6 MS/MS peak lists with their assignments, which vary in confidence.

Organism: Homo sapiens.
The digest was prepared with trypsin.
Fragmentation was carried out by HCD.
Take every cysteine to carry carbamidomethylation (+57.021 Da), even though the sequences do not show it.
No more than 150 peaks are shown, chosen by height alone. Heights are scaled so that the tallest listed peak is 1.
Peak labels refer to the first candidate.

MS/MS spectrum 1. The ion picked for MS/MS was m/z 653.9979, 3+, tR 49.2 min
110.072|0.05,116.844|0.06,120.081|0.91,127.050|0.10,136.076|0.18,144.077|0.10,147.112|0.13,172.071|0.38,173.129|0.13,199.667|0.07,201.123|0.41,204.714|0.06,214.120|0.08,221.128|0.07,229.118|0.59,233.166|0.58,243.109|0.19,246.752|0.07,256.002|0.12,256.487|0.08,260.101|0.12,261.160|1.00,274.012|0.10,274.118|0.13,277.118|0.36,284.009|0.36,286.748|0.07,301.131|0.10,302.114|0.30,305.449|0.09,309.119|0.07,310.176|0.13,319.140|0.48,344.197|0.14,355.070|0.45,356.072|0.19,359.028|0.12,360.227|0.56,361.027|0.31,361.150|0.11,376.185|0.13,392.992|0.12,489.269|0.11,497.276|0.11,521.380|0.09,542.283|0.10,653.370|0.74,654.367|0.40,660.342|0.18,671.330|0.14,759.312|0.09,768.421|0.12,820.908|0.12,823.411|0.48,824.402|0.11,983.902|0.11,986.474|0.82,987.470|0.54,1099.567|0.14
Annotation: [(147.11, "y1"), (360.23, "y3"), (497.28, "y4"), (660.34, "y5"), (823.41, "y6"), (986.47, "y7"), (1099.57, "y8"), (671.33, "y10 2+"), (820.91, "y13 2+"), (172.07, "b2"), (319.14, "b3"), (301.13, "b3-H2O"), (302.11, "b3-NH3"), (144.08, "a2"), (173.13, "internal SL-CO"), (201.12, "internal SL"), (214.12, "internal VN"), (243.11, "internal NQ"), (110.07, "Imm-H"), (120.08, "Imm-F"), (136.08, "Imm-Y"), (987.47, "y7 isotope")]
Likeliest peptide: NGFSLVNQIYYYHNVK picked at isotope +1
Assignment confidence: 90%
PTMs: none | Elemental formula: C92H131N23O25 | Theoretical neutral mass: 1957.9686 Da | Residues whose order the peaks leave open: N1-G2, S4-V6, N7-Q8, N14-V15

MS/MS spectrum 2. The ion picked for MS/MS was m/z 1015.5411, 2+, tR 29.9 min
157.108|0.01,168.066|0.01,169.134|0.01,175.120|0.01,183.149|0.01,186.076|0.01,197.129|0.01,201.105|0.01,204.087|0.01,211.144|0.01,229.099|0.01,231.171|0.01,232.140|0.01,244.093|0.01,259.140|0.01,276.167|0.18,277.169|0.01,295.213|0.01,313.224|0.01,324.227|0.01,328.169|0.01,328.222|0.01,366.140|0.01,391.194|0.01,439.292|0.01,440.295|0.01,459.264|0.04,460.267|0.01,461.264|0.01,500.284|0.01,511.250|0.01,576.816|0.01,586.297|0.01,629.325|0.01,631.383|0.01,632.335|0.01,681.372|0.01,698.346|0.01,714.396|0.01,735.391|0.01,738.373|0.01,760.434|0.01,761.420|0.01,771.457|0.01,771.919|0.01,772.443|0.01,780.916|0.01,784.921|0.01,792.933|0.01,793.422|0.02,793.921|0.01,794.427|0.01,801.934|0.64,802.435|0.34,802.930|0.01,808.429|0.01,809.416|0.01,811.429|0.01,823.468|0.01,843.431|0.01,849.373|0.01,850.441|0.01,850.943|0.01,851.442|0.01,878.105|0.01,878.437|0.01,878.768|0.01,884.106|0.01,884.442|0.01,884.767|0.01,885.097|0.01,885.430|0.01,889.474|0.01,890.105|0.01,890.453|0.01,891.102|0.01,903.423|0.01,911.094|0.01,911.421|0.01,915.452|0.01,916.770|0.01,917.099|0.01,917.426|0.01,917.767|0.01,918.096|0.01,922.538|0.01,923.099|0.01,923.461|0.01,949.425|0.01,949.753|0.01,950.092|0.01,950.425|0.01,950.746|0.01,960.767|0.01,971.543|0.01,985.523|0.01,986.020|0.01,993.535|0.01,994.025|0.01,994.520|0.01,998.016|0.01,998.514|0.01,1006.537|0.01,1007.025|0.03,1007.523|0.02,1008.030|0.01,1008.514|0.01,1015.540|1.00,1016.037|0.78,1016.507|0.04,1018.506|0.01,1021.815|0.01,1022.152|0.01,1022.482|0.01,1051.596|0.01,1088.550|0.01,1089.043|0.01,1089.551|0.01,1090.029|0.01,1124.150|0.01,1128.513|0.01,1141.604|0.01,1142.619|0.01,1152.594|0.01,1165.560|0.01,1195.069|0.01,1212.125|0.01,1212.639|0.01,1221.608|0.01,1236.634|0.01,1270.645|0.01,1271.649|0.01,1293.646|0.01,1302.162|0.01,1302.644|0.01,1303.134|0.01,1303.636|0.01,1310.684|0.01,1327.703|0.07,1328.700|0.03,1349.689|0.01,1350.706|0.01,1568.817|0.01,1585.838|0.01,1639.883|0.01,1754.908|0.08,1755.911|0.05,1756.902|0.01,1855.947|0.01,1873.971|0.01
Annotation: [(175.12, "y1"), (276.17, "y2"), (391.19, "y3"), (632.34, "y6"), (760.43, "y7"), (889.47, "y8"), (1236.63, "y11"), (801.93, "y14 2+"), (681.37, "b6"), (1141.60, "b10"), (1270.65, "b11"), (735.39, "b13 2+"), (784.92, "b14 2+"), (1639.88, "b15"), (1754.91, "b16"), (1855.95, "b17"), (157.11, "y1-H2O"), (259.14, "y2-NH3"), (1585.84, "y14-NH3"), (792.93, "y14-H2O 2+"), (793.42, "y14-NH3 2+"), (850.44, "y15-H2O 2+"), (1006.54, "p-H2O 2+"), (1007.03, "p-NH3 2+"), (1015.54, "p 2+"), (244.09, "internal QD"), (714.40, "internal PRLFAE"), (277.17, "y2 isotope"), (793.92, "y14-NH3 2+ isotope"), (794.43, "y14-NH3 2+ 2nd isotope"), (802.44, "y14 2+ isotope"), (802.93, "y14 2+ 2nd isotope"), (850.94, "y15-H2O 2+ isotope"), (851.44, "y15-H2O 2+ 2nd isotope"), (1007.52, "p-NH3 2+ isotope"), (1008.03, "p-NH3 2+ 2nd isotope"), (1016.04, "p 2+ isotope"), (1271.65, "b11 isotope"), (1755.91, "b16 isotope"), (1756.90, "b16 2nd isotope")]
Likeliest peptide: AIQDPRLFAEEKAVADTR
Assignment confidence: 90%
PTMs: none | Elemental formula: C88H144N26O29 | Theoretical neutral mass: 2029.0593 Da | Residues whose order the peaks leave open: A1-D4, P5-R6, F8-E10

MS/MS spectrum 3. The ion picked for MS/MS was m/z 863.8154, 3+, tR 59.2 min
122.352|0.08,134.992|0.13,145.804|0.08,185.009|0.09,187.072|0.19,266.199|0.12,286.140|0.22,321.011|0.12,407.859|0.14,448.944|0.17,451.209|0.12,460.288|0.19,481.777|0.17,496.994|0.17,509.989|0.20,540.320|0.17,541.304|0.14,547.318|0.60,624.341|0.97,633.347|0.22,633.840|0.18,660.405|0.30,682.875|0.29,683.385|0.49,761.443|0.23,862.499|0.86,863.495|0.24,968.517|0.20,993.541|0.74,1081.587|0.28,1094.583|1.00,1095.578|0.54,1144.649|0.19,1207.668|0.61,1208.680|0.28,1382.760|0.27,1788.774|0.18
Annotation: [(460.29, "y4"), (547.32, "y5"), (660.41, "y6"), (761.44, "y7"), (993.54, "y9"), (1094.58, "y10"), (1207.67, "y11"), (187.07, "b2"), (286.14, "b3"), (968.52, "b10"), (1081.59, "b11"), (541.30, "b11 2+"), (1382.76, "b14"), (633.35, "b13-H2O 2+"), (633.84, "b13-NH3 2+"), (682.88, "b14-H2O 2+"), (683.39, "b14-NH3 2+"), (1095.58, "y10 isotope"), (1208.68, "y11 isotope")]
Likeliest peptide: DAVPARTSLGITTVLTMTTLSTIAR
Assignment confidence: 90%
PTMs: none | Elemental formula: C111H197N31O37S | Theoretical neutral mass: 2588.4207 Da | Residues whose order the peaks leave open: D1-A2, P4-G10, T12-V14, M17-T18, T22-R25

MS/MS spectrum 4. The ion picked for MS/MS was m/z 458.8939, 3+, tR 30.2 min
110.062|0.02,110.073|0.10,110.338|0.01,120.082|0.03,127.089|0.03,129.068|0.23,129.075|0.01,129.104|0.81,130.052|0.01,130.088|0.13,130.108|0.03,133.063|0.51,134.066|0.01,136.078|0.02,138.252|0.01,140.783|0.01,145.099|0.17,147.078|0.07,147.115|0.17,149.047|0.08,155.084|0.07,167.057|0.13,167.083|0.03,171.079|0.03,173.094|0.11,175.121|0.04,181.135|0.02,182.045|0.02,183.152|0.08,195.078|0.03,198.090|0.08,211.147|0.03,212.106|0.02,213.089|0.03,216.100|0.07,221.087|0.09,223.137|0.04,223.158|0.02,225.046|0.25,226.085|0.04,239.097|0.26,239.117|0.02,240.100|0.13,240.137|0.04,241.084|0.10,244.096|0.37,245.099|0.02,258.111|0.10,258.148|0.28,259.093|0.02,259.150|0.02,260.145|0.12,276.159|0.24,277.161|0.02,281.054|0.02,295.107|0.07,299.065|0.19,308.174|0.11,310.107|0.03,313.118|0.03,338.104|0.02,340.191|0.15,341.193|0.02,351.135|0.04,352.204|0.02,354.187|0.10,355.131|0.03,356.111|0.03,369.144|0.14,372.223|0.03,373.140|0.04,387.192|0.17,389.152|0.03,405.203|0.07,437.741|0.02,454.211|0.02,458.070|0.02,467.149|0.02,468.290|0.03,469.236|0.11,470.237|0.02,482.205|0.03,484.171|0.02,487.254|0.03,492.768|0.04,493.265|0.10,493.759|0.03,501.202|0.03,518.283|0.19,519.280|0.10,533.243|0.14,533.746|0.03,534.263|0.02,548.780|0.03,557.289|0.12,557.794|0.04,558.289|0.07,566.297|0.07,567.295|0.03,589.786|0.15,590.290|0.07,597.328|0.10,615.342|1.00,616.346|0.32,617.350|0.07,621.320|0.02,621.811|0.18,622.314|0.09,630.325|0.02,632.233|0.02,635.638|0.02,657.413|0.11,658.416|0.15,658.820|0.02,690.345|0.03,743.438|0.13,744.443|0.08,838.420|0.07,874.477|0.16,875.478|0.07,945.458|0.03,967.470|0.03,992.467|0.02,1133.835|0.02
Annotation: [(147.12, "y1"), (276.16, "y2"), (405.20, "y3"), (518.28, "y4"), (615.34, "y5"), (308.17, "y5 2+"), (743.44, "y6"), (372.22, "y6 2+"), (874.48, "y7"), (437.74, "y7 2+"), (566.30, "y9 2+"), (630.33, "y10 2+"), (244.10, "b2"), (373.14, "b3"), (501.20, "b4"), (129.10, "y1-H2O"), (130.09, "y1-NH3"), (258.15, "y2-H2O"), (387.19, "y3-H2O"), (597.33, "y5-H2O"), (492.77, "y8-H2O 2+"), (493.27, "y8-NH3 2+"), (557.29, "y9-H2O 2+"), (621.32, "y10-H2O 2+"), (621.81, "y10-NH3 2+"), (226.09, "b2-H2O"), (355.13, "b3-H2O"), (356.11, "b3-NH3"), (484.17, "b4-NH3"), (216.10, "a2"), (340.19, "internal PLE"), (389.15, "internal EQM"), (468.29, "internal KPLE"), (469.24, "internal PLEE"), (130.11, "y1-H2O isotope"), (245.10, "b2 isotope"), (259.15, "y2-H2O isotope"), (277.16, "y2 isotope"), (341.19, "internal PLE isotope"), (470.24, "internal PLEE isotope"), (557.79, "y9-H2O 2+ isotope"), (616.35, "y5 isotope"), (617.35, "y5 2nd isotope"), (622.31, "y10-NH3 2+ isotope"), (744.44, "y6 isotope"), (875.48, "y7 isotope")]
Likeliest peptide: N(deam)QEQMKPLEEK
Assignment confidence: 90%
Alternatives: NQ(deam)EQMKPLEEK (confidence 10%)
PTMs: deamidation on N1 | Elemental formula: C57H95N15O22S | Theoretical neutral mass: 1373.6497 Da | Residues whose order the peaks leave open: none

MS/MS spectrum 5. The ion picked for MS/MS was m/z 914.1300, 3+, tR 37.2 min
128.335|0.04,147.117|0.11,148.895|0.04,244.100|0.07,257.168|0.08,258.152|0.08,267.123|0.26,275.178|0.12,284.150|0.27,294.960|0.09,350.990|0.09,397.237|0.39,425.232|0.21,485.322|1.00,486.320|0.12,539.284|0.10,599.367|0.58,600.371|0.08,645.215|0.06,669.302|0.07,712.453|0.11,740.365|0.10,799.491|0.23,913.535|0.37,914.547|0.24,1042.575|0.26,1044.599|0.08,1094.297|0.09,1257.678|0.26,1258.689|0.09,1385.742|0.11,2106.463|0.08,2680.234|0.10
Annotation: no ion series assigned
Likeliest peptide: GKKINSNQLENEQSQENSINPIQK
Assignment confidence: 60%

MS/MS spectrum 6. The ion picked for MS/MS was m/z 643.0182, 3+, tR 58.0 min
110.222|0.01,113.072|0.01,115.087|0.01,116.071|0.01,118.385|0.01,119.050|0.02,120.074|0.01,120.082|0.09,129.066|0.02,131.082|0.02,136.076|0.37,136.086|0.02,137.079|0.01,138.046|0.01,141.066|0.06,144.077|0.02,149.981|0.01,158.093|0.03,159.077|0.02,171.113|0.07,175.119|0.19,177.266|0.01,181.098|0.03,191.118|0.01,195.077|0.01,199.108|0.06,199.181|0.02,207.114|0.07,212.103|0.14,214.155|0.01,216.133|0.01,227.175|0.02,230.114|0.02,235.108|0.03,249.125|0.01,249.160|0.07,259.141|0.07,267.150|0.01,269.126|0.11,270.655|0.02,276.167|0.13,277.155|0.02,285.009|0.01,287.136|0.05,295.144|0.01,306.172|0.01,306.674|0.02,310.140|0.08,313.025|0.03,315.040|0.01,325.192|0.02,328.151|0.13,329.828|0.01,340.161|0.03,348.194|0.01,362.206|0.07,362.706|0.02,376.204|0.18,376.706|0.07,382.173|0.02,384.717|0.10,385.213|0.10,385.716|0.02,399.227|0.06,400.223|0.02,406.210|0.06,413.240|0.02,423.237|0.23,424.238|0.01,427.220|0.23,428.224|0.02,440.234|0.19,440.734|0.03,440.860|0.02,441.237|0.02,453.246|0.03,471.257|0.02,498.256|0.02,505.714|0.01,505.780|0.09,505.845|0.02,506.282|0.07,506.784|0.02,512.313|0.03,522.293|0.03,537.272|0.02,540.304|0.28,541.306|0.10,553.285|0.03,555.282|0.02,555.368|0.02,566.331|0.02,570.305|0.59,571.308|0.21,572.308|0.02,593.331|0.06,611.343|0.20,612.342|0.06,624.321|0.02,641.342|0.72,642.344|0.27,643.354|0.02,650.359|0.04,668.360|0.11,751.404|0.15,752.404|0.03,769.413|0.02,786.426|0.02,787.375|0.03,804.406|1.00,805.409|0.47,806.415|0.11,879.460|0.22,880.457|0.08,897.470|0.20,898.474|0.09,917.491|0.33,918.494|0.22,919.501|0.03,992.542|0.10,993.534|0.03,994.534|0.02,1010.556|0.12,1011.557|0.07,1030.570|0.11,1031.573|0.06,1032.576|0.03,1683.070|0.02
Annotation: [(175.12, "y1"), (276.17, "y2"), (423.24, "y3"), (570.31, "y4"), (641.34, "y5"), (804.41, "y6"), (917.49, "y7"), (1030.57, "y8"), (199.11, "b2"), (328.15, "b3"), (427.22, "b4"), (540.30, "b5"), (611.34, "b6"), (668.36, "b7"), (769.41, "b8"), (897.47, "b9"), (1010.56, "b10"), (158.09, "y1-NH3"), (259.14, "y2-NH3"), (406.21, "y3-NH3"), (624.32, "y5-NH3"), (787.38, "y6-NH3"), (181.10, "b2-H2O"), (310.14, "b3-H2O"), (522.29, "b5-H2O"), (593.33, "b6-H2O"), (650.36, "b7-H2O"), (751.40, "b8-H2O"), (879.46, "b9-H2O"), (992.54, "b10-H2O"), (171.11, "a2"), (399.23, "a4"), (512.31, "a5"), (129.07, "internal AG"), (131.08, "internal GT-CO"), (141.07, "internal GT-H2O"), (159.08, "internal GT"), (199.18, "internal LL-CO"), (207.11, "internal YA-CO"), (212.10, "internal TQ-H2O"), (227.18, "internal LL"), (230.11, "internal TQ"), (235.11, "internal YA"), (249.13, "internal FT"), (249.16, "internal LY-CO"), (267.15, "internal FF-CO"), (269.13, "internal GTQ-H2O"), (277.16, "internal LY"), (287.14, "internal GTQ"), (295.14, "internal FF"), (348.19, "internal LYA"), (400.22, "internal GTQL"), (413.24, "internal EVLA"), (120.08, "Imm-F"), (136.08, "Imm-Y"), (137.08, "Imm-Y isotope"), (424.24, "y3 isotope"), (428.22, "b4 isotope"), (541.31, "b5 isotope"), (571.31, "y4 isotope"), (572.31, "y4 2nd isotope"), (612.34, "b6 isotope"), (642.34, "y5 isotope"), (752.40, "b8-H2O isotope"), (805.41, "y6 isotope"), (806.42, "y6 2nd isotope"), (880.46, "b9-H2O isotope"), (898.47, "b9 isotope"), (918.49, "y7 isotope"), (919.50, "y7 2nd isotope"), (1011.56, "b10 isotope"), (1031.57, "y8 isotope"), (1032.58, "y8 2nd isotope")]
Likeliest peptide: PTEVLAGTQLLYAFFTR
Assignment confidence: 99%
PTMs: none | Elemental formula: C91H139N21O25 | Theoretical neutral mass: 1926.0251 Da | Residues whose order the peaks leave open: P1-T2